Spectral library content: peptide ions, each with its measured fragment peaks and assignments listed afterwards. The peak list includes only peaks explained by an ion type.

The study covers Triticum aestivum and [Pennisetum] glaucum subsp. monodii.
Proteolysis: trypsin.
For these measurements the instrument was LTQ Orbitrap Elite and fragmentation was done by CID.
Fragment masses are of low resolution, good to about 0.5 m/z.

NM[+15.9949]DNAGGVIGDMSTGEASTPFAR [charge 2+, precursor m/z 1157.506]
490.17	221	y4
545.15	57	b5-NH3
562.23	71	b5
573.45	42	y5-H2O
591.37	79	y5
602.14	43	b6-NH3
676.25	60	b7
685.48	43	y13^2
749.36	231	y7
750.39	46	y7 13C
758.33	69	b8-NH3
871.29	131	b9-NH3
878.28	81	y8
935.46	294	y9
936.60	136	y9 13C
1036.57	131	y10
1060.38	50	b11
1123.51	402	y11
1124.36	119	y11 13C
1191.61	46	b12
1254.57	303	y12
1369.69	178	y13
1426.68	999	y14
1427.63	362	y14 13C
1539.69	369	y15
1540.86	239	y15 13C
1565.48	81	b16
1636.77	50	b17
1695.82	86	y17
1696.75	50	y17 13C
1752.82	250	y18
1753.69	58	y18 13C
1823.85	43	y19
1824.84	79	b19
1825.91	100	b19 13C
Certainty: confident

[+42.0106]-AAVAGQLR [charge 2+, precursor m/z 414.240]
175.19	91	y1
185.22	110	b2
256.22	157	a3
284.09	606	b3
288.18	61	y2
322.14	175	y6^2
355.22	515	b4
356.31	99	b4 13C
357.72	196	y7^2
473.37	874	y4
474.29	119	y4 13C
544.36	999	y5
545.45	168	y5 13C
Certainty: confident

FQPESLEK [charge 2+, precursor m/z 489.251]
258.98	104	b2-NH3
276.03	324	y2 or b2
415.89	20	y7^2
458.36	22	y4-H2O
702.36	999	y6
703.35	329	y6 13C
814.35	23	b7-NH3
Certainty: confident

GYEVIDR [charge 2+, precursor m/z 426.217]
135.91	166	immonium Y
174.98	213	y1
192.95	611	a2
220.98	517	b2
290.05	251	y2
350.07	400	b3
351.00	51	b3 13C
385.20	39	y3-H2O
403.14	346	y3
449.14	264	b4
450.08	51	b4 13C
502.30	886	y4
503.29	131	y4 13C
562.32	116	b5
613.30	89	y5-H2O
631.33	999	y5
632.53	137	y5 13C
677.36	39	b6
Certainty: confident

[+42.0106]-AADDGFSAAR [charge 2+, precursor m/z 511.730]
174.95	94	y1
184.94	156	b2
246.11	274	y2
300.16	123	b3
317.11	353	y3
404.21	999	y4
405.23	100	y4 13C
415.29	151	b4
455.27	628	y9^2
472.28	405	b5
551.37	239	y5
552.18	85	y5 13C
608.32	516	y6
609.35	84	y6 13C
619.26	555	b6
706.28	208	b7
723.47	220	y7
759.30	272	b8-H2O
820.40	87	y8-H2O or a9
Certainty: confident

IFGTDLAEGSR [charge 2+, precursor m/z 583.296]
175.12	61	y1
233.00	306	a2
261.01	163	b2
319.23	81	y3
374.24	37	y7^2
419.32	44	b4
444.28	121	y9-H2O^2
448.17	185	y4
449.29	34	y4 13C
516.20	75	b5-H2O
517.93	285	y10-H2O^2
519.21	233	y5
520.18	60	y5 13C
526.99	227	y10^2
534.24	58	b5
629.24	51	b6-H2O
632.40	156	y6
633.58	42	y6 13C
647.36	36	b6
747.41	222	y7
748.40	92	y7 13C
831.45	56	y8-NH3
847.48	33	b8
848.55	117	y8
849.52	46	y8 13C
887.44	220	y9-H2O
905.44	999	y9
906.46	321	y9 13C
1052.47	75	y10
Certainty: confident